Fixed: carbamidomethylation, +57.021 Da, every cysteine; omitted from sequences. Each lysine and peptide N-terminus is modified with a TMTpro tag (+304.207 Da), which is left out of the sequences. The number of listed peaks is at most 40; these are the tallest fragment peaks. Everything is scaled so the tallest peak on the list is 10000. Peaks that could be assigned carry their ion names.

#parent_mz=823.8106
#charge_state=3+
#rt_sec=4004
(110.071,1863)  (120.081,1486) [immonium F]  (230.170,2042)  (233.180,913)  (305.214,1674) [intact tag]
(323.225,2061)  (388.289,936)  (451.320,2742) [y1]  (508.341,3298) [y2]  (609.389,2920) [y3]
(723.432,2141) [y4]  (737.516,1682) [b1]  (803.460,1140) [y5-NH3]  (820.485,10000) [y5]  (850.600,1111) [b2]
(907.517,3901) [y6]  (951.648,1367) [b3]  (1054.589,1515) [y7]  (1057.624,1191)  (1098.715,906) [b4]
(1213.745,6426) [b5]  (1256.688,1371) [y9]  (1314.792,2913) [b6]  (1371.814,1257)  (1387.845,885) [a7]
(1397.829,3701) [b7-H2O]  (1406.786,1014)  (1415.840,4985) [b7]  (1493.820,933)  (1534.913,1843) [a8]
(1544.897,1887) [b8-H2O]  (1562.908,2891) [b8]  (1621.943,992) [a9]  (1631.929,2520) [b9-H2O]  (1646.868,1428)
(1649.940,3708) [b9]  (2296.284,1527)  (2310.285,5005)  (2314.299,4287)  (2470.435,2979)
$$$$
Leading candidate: KLTFDTTFSPNTGK [99%]
Modifications: only the fixed ones
Chemical formula: C94[13C]21H184N20[15N]6O32
Cleavages seen: 13 of 13
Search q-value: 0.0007
Taxon: Rattus norvegicus
Neutral mass: 2468.410 Da

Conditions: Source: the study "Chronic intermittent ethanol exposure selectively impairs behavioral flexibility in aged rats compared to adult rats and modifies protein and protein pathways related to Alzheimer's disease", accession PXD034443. The analysed material came from Rattus norvegicus. Recorded for this sample: material: hippocampus; time: young adult (8 weeks old at start); tmt mix: ethanol gavage and water gavage rats; fraction: 20. Digestion of the proteins employed trypsin. Recorded on Q Exactive HF.